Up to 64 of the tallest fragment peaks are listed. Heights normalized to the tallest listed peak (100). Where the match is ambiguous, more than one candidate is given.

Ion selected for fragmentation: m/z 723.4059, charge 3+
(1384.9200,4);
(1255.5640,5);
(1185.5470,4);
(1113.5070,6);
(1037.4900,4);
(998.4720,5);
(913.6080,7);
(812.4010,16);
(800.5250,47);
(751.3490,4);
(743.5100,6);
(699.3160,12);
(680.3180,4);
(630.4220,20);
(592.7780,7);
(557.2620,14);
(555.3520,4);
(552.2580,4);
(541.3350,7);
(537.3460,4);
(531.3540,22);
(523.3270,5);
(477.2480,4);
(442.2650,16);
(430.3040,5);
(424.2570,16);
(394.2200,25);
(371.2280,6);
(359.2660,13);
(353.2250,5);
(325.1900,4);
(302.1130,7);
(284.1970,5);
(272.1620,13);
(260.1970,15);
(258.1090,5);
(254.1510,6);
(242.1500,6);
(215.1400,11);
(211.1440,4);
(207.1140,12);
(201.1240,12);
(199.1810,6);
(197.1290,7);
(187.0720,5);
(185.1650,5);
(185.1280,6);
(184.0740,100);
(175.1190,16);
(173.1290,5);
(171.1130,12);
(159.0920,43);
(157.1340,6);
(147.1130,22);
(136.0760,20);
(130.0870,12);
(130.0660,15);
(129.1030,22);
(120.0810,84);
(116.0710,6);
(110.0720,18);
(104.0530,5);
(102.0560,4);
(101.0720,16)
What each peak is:
  147.1130 y1 +K
  260.1970 y2 +L
  359.2660 y3 +V
  430.3040 y4 +A
  531.3540 y5 +T
  630.4220 y6 +V
  743.5100 y7 +L
  800.5250 y8 +G
  913.6080 y9 +L
  699.3160 b6
  812.4010 b7 +L
  998.4720 b8 +W
  1113.5070 b9 +D
  557.2620 b9^2
  592.7780 b10^2 +A
  1255.5640 b11 +A
  129.1030 y1-18
  130.0870 y1-17
  207.1140 a2
  157.1340 internal AL-28
  171.1130 internal LG
  173.1290 internal VT-28
  185.1280 internal AL
  187.0720 internal DA
  201.1240 internal VT
  242.1500 internal QL
  254.1510 internal VTA-18
  258.1090 internal DAA
  272.1620 internal VTA
  284.1970 internal LGL
  302.1130 internal WD
  371.2280 internal GLVT
  101.0720 imm. Q
  110.0720 imm. H
  120.0810 imm. F
  159.0920 imm. W
Match: FSQAHQLWDAALGLVTAVLK - 90%
Molecular formula: C101H158N26O27
Monoisotopic mass: 2167.1790 Da
Precursor mass error: +7.8 ppm
Bonds covered: 14 of 19
Protein: HEAT repeat protein (NCU00345, Q7RZM0)
Position in protein: 1031-1050
Species: Neurospora crassa

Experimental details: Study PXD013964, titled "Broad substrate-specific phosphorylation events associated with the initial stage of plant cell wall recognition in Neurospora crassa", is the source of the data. The material is from Neurospora crassa. Recorded for this sample: strain: FGSC 2489; genotype: wild type; medium: Vogel's salts, pre-grown on 2% sucrose; treatment: cellobiose; dose: 0.5%; time: 2 minute. Proteolysis was carried out with trypsin. Instrument: Q Exactive.